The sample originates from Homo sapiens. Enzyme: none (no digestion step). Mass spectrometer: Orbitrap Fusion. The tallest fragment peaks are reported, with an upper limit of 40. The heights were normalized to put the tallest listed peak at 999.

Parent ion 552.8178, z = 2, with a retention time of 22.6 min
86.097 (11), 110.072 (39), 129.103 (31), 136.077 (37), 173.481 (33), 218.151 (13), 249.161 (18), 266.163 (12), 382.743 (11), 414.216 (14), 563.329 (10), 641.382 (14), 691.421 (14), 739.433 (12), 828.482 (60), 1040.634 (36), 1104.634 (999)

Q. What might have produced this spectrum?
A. YLHKVVM(ox)KA 99%

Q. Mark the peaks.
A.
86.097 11 L/I immonium
110.072 39 H immonium
129.103 31 ?
136.077 37 Y immonium
173.481 33 ?
218.151 13 y(2)
249.161 18 a(2)
266.163 12 ?
382.743 11 ?
414.216 14 b(3)
563.329 10 y(5)
641.382 14 b(5)
691.421 14 y(6)
739.433 12 ?
828.482 60 y(7)
1040.634 36 ?
1104.634 999 precursor

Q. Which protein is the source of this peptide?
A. Bromodomain-containing protein 2 (BRD2, P25440), residues 81 to 89.

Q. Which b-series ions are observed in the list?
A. b3 and b5.

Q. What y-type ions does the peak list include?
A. y2, y5, y6 and y7.

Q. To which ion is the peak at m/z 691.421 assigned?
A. You are looking at y(6) at m/z 691.421, which corresponds to the last 6 residues (KVVMKA), charge 1+.